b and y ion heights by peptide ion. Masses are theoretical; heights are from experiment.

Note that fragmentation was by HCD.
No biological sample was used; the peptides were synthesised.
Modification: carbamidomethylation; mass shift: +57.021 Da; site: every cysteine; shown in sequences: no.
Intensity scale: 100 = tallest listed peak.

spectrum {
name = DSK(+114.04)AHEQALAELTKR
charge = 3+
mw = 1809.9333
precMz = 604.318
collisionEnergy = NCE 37
175.119 : 30 y1
203.066 : 6 b2
259.176 : 3 y4(2+)
303.214 : 8 y2
359.216 : 7 y6(2+)
404.262 : 24 y3
445.204 : 4 b3
455.704 : 3 b7(2+)
491.223 : 5 b8(2+)
516.241 : 2 b4
517.346 : 36 y4
646.388 : 50 y5
648.357 : 10 y11(2+)
653.300 : 6 b5
683.875 : 7 y12(2+)
717.425 : 100 y6
782.343 : 4 b6
804.944 : 3 y13(2+)
830.509 : 31 y7
901.547 : 22 y8
910.401 : 6 b7
981.438 : 20 b8
1029.605 : 14 y9
1094.522 : 2 b9
1158.648 : 11 y10
}

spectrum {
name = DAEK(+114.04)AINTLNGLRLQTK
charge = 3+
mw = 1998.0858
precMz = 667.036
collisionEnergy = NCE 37
147.113 : 15 y1
187.071 : 33 b2
248.160 : 19 y2
316.114 : 9 b3
376.219 : 4 y3
408.259 : 3 y7(2+)
465.280 : 7 y8(2+)
489.303 : 7 y4
521.822 : 7 y9(2+)
558.252 : 5 b4
572.346 : 12 y10(2+)
629.367 : 36 y11(2+)
645.404 : 14 y5
685.909 : 28 y12(2+)
721.428 : 34 y13(2+)
742.373 : 6 b6
758.488 : 5 y6
815.510 : 42 y7
842.497 : 6 y14(2+)
929.553 : 100 y8
1042.637 : 32 y9
1143.684 : 25 y10
1257.727 : 30 y11
1370.811 : 8 y12
1441.849 : 8 y13
}

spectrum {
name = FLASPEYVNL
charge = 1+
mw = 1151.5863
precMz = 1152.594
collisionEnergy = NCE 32
246.145 : 28 y2
261.160 : 52 b2
332.197 : 33 b3
419.229 : 39 b4
645.324 : 19 b6
734.372 : 100 y6
808.388 : 37 b7
821.404 : 21 y7
907.456 : 30 b8
}

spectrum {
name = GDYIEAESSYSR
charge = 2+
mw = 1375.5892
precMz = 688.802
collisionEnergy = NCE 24
175.119 : 2 y1
262.151 : 5 y2
336.119 : 54 b3
425.214 : 6 y3
449.203 : 13 b4
512.246 : 10 y4
521.246 : 4 y9(2+)
578.246 : 9 b5
599.278 : 26 y5
602.778 : 4 y10(2+)
649.283 : 7 b6
728.321 : 30 y6
778.325 : 4 b7
799.358 : 60 y7
865.357 : 2 b8
928.401 : 100 y8
1041.485 : 19 y9
1204.548 : 2 y10
}

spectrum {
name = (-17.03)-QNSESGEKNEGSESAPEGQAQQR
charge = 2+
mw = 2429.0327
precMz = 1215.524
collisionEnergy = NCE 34
175.119 : 13 y1
303.178 : 8 y2
313.114 : 5 b3
431.236 : 10 y3
442.157 : 13 b4
502.273 : 20 y4
529.189 : 7 b5
586.210 : 4 b6
630.332 : 5 y5
687.353 : 32 y6
715.253 : 4 b7
816.396 : 5 y7
858.401 : 21 y16(2+)
913.449 : 100 y8
951.433 : 5 y18(2+)
957.391 : 11 b9
984.486 : 23 y9
994.949 : 12 y19(2+)
1071.518 : 33 y10
1086.433 : 10 b10
1200.560 : 17 y11
1287.592 : 10 y12
1344.614 : 38 y13
1473.656 : 18 y14
1587.699 : 26 y15
1715.794 : 4 y16
}

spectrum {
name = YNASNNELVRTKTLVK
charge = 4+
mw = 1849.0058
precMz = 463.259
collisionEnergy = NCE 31
147.113 : 65 y1
246.181 : 23 y2
278.114 : 52 b2
349.151 : 18 b3
353.241 : 3 y9(3+)
359.265 : 7 y3
423.282 : 9 y7(2+)
434.270 : 3 y11(3+)
436.183 : 6 b4
460.313 : 10 y4
472.284 : 9 y12(3+)
472.816 : 63 y8(2+)
501.295 : 10 y13(3+)
524.974 : 11 y14(3+)
529.358 : 100 y9(2+)
550.226 : 7 b5
562.988 : 3 y15(3+)
593.880 : 39 y10(2+)
650.901 : 24 y11(2+)
664.269 : 6 b6
707.922 : 32 y12(2+)
751.438 : 46 y13(2+)
786.957 : 5 y14(2+)
}

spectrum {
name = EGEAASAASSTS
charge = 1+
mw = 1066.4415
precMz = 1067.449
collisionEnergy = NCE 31
187.071 : 43 b2
316.114 : 38 b3
387.151 : 100 b4
458.188 : 92 b5
545.220 : 43 b6
616.257 : 94 b7
687.294 : 68 b8
}

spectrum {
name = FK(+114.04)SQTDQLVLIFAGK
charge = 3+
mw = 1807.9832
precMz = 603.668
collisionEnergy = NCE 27
147.113 : 12 y1
204.134 : 9 y2
275.171 : 16 y3
374.242 : 9 y7(2+)
390.214 : 13 b2
411.193 : 15 b6(2+)
422.240 : 35 y4
475.222 : 25 b7(2+)
531.764 : 18 b8(2+)
535.324 : 46 y5
581.299 : 5 b9(2+)
605.304 : 7 b4
648.408 : 100 y6
706.352 : 8 b5
747.476 : 85 y7
821.379 : 17 b6
860.560 : 31 y8
949.437 : 41 b7
988.619 : 7 y9
1062.521 : 21 b8
1161.590 : 6 b9
}

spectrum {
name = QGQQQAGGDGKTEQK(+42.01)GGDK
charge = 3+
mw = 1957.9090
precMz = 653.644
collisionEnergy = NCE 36
147.113 : 22 y1
186.087 : 33 b2
314.146 : 33 b3
319.161 : 20 y3
376.183 : 63 y4
442.204 : 8 b4
516.770 : 13 y9(2+)
545.280 : 58 y10(2+)
546.288 : 43 y5
570.263 : 6 b5
631.305 : 21 y12(2+)
659.815 : 86 y13(2+)
674.347 : 35 y6
695.334 : 100 y14(2+)
759.363 : 7 y15(2+)
803.389 : 41 y7
887.422 : 7 y17(2+)
904.437 : 94 y8
915.932 : 9 y18(2+)
1089.553 : 11 y10
1318.623 : 10 y13
}

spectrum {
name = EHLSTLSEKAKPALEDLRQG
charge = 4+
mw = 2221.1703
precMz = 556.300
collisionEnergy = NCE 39
204.098 : 5 y2
267.109 : 47 b2
360.199 : 11 y3
376.212 : 3 y10(3+)
380.193 : 26 b3
449.219 : 14 b8(2+)
467.225 : 4 b4
473.283 : 100 y4
499.767 : 9 y9(2+)
552.309 : 3 y15(3+)
563.814 : 5 y10(2+)
568.273 : 8 b5
588.310 : 47 y5
599.333 : 3 y11(2+)
681.357 : 6 b6
717.353 : 52 y6
727.902 : 3 y13(2+)
768.389 : 6 b7
771.418 : 6 y14(2+)
830.437 : 21 y7
901.474 : 13 y8
998.527 : 51 y9
1126.621 : 6 y10
1197.659 : 4 y11
}